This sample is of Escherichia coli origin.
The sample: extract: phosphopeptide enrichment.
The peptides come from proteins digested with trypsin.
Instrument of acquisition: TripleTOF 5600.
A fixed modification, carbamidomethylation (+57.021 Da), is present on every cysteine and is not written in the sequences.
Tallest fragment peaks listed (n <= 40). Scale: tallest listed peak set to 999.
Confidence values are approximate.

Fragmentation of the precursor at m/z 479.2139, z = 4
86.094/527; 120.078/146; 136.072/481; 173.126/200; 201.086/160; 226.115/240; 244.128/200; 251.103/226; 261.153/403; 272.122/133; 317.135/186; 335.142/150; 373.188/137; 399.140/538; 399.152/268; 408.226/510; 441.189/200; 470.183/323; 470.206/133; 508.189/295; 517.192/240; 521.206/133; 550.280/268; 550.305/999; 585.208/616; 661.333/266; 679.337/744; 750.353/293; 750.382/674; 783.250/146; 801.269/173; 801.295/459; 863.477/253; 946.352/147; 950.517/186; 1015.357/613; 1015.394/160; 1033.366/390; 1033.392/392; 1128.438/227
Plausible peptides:
  HM[Oxidation]NADTDYSIAEAAFNK [99%]
Modifications: oxidation on M2 | Formula: C81H120N22O30S | Calculated mass: 1912.8261 Da | Precursor mass error: +0.2 ppm | Share of listed intensity explained: 60% | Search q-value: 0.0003 | Protein: Maltose/maltodextrin-binding periplasmic protein (malE, P0AEY0) | Position in protein: 229-245 | Protein's organism: Escherichia coli | Precursor neutral mass: 1912.826 Da | Order not fixed by the main ion series: H1-N3, T6-D7, Y8-S9, N16-K17
Fragment annotation: {"y2": 261.153, "y3": 408.226, "y5": 550.305, "y6": 679.337, "y7": 750.382, "y8": 863.477, "b3": 399.140, "b4": 470.183, "b5": 585.208, "b7": 801.295, "y2-NH3": 244.128, "y6-H2O": 661.333, "b8-H2O": 946.352, "b9-H2O": 1033.366, "b9-H2O 2+": 517.192, "internal AE": 201.086, "internal YS": 251.103, "immonium L/I": 86.094}